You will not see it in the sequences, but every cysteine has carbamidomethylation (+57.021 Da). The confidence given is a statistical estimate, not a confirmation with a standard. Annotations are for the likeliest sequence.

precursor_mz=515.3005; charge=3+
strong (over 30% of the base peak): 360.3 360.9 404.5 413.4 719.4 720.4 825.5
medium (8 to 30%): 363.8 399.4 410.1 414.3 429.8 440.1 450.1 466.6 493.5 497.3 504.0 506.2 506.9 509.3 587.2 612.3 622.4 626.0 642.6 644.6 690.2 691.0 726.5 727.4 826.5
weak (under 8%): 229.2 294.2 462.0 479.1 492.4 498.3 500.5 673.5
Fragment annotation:
  294.2 y2 +KF
  622.4 y5 +ISQ
  719.4 y6 +P
  360.3 y6^2+
  410.1 y7^2+ +V
  466.6 y8^2+ +N
  612.3 b6
  726.5 b7 +N
  363.8 b7^2+
  825.5 b8 +V
  413.4 b8^2+
  462.0 b9^2+ +P
  626.0 b12^2+ +ISQ
  690.2 b13^2+ +K
  404.5 b8-H2O^2+
  720.4 y6 iso1
  826.5 b8 iso1
Suggested sequence: VKSTPVNVPISQKF, 0.99
Molecular formula: C71H118N18O20; Calculated monoisotopic mass: 1542.8770 Da; Explained intensity: 65%; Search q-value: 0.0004; Source protein: Programmed cell death 6-interacting protein (PDCD6IP, Q8WUM4)

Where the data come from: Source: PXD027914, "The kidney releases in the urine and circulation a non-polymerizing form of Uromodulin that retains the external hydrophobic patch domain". The biological source of the sample is Homo sapiens. Protein digestion was performed with chymotrypsin. Fragmentation mode: CID. Low-resolution MS/MS; allow 0.5 m/z on fragment masses.